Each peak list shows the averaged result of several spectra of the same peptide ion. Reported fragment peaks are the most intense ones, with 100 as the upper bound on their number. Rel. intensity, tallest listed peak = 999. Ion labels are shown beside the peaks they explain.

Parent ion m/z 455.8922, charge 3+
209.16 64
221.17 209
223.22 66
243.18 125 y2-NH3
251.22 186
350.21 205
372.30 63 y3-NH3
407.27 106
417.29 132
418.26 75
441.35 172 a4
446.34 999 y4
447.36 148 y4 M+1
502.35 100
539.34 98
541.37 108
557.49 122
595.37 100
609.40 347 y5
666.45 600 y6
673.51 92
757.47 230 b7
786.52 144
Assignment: ALHFAC(cam)GYGELK - 90%
Mods: carbamidomethylation on C6
Calculated monoisotopic mass: 1364.6547 Da
Intensity explained: 60%
Backbone bonds with an ion: 3 of 11

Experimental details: The sample was taken from Zea mays. Fragmentation by HCD. MS2 resolution: low (0.5 m/z tolerance).